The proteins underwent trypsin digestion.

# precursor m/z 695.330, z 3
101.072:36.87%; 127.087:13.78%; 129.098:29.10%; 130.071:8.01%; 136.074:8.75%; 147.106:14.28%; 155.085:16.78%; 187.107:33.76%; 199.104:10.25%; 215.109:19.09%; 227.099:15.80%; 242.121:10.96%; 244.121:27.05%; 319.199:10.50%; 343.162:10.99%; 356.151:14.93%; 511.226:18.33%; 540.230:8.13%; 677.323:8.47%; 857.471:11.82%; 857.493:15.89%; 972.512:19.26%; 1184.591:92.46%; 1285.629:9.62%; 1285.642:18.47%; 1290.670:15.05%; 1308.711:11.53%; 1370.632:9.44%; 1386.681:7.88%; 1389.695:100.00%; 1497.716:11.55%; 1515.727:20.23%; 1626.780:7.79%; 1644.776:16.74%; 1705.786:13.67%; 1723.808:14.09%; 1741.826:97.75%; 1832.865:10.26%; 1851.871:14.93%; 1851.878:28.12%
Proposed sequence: VDQPEETTPDN[Deamidated]GRLPDATK (prob. 98%)
Modified residues: deamidation on N11
Calculated mass: 2082.9706 Da
Matched intensity: 49%
Backbone bonds with an ion: 9 of 18
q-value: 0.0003
Observed mass: 2082.968 Da
Stretches of unproven order: V1-Q3, P9-D10, G12-D16, A17-K19
Assignments:
ion	m/z
Q immonium	101.072
a2	187.107
y3	319.199
b3	343.162
y8	857.493
y9	972.512
y11	1184.591
y12	1285.642
y13	1386.681
y14-H2O	1497.716
y14	1515.727
y15	1644.776
y16-H2O	1723.808
y16	1741.826
y17-H2O	1851.871